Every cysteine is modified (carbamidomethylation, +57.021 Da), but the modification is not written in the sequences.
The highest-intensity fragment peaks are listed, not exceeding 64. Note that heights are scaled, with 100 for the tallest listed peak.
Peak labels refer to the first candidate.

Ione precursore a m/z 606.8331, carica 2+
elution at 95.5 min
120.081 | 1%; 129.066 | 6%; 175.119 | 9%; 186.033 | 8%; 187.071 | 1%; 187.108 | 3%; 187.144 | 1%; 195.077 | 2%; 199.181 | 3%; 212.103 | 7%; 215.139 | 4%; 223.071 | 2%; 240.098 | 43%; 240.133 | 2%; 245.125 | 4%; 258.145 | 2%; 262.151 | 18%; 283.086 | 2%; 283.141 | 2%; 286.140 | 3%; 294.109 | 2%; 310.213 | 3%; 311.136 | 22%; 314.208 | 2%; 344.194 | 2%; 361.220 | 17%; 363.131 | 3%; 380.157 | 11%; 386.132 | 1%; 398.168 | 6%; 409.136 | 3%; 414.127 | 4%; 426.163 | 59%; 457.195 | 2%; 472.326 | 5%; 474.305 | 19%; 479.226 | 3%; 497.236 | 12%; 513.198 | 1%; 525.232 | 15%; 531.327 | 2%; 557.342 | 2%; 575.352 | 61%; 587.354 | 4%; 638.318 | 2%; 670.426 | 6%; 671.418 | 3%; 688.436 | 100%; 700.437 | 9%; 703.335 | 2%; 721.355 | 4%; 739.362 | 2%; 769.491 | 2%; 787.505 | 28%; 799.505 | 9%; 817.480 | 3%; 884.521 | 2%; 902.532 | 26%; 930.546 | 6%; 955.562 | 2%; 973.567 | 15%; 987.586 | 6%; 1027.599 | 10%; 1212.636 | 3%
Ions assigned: 175.119 (y1) | 262.151 (y2) | 361.220 (y3) | 474.305 (y4) | 575.352 (y5) | 688.436 (y6) | 787.505 (y7) | 902.532 (y8) | 973.567 (y9) | 240.098 (b2) | 311.136 (b3) | 426.163 (b4) | 525.232 (b5) | 638.318 (b6) | 739.362 (b7) | 245.125 (y2-NH3) | 344.194 (y3-NH3) | 557.342 (y5-H2O) | 670.426 (y6-H2O) | 769.491 (y7-H2O) | 884.521 (y8-H2O) | 955.562 (y9-H2O) | 223.071 (b2-NH3) | 294.109 (b3-NH3) | 409.136 (b4-NH3) | 721.355 (b7-H2O) | 212.103 (a2) | 283.141 (a3) | 398.168 (a4) | 497.236 (a5) | 187.071 (internal-AD) | 187.108 (internal-VS) | 187.144 (internal-LT-CO) | 215.139 (internal-LT) | 286.140 (internal-ADV) | 314.208 (internal-VLT)
Match: [Gln->pyro-Glu]-QQADVLTLVSR
P(correct): 0.99
Alternatives: none in contention
Mods: cyclisation to pyroglutamate on the N-terminus
Formula: C52H89N15O18
Precursor mass error: +0.5 ppm
Explained intensity: 82%
Backbone bonds with an ion: 9 of 10
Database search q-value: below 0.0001
Order not fixed by the main ion series: Q1-Q2

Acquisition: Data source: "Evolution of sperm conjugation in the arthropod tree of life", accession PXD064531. Conditions of this sample: organism: Cuerna striata; material: spermatostyles (pooled from several males); extract: SDS-PAGE gel slice, in-gel tryptic digest; fraction: gel slice 2. Peptides were produced with trypsin as the protease. Spectrometer: Orbitrap Fusion Lumos.